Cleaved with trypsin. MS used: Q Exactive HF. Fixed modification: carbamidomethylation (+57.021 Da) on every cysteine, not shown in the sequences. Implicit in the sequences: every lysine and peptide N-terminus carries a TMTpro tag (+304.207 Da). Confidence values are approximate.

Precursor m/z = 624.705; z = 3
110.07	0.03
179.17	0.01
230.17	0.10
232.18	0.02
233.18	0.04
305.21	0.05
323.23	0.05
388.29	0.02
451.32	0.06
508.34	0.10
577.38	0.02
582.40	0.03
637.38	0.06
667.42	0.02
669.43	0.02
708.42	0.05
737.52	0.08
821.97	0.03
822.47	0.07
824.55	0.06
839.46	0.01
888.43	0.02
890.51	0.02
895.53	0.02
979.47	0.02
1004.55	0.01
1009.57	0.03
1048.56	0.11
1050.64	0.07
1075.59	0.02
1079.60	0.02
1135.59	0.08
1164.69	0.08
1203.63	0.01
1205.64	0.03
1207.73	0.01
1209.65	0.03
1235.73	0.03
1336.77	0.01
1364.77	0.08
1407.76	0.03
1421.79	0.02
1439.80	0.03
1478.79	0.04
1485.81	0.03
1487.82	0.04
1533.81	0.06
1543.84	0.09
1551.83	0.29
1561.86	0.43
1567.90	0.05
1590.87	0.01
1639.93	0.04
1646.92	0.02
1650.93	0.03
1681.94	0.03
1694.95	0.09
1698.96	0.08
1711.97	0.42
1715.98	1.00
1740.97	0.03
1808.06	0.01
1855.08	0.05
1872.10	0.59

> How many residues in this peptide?
9 residues long.

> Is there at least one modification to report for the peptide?
No modification to report.

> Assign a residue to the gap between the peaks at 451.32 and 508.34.
The separation is 57.02, consistent with glycine (G) at residue mass 57.02.

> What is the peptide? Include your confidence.
KSPENAEGK
Match probability: 99%

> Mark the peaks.
y1 = 451.32 | y2 = 508.34 | y3 = 637.38 | y4 = 708.42 | y5 = 822.47 | y7 = 1048.56 | y8 = 1135.59 | b1 = 737.52 | b2 = 824.55 | b4 = 1050.64 | b5 = 1164.69 | b6 = 1235.73 | b7 = 1364.77 | b8 = 1421.79 | a6 = 1207.73 | a7 = 1336.77 | parent = 1872.10 | tag ion = 305.21

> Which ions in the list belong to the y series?
y1, y2, y3, y4, y5, y7 and y8.

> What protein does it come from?
High mobility group nucleosome-binding domain-containing protein 3 (Hmgn3, Q66H40), residues 5 to 13.

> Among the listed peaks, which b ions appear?
b1, b2, b4, b5, b6, b7 and b8.

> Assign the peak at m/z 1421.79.
At m/z 1421.79: b8, corresponding to the first 8 residues (KSPENAEG), charge 1+.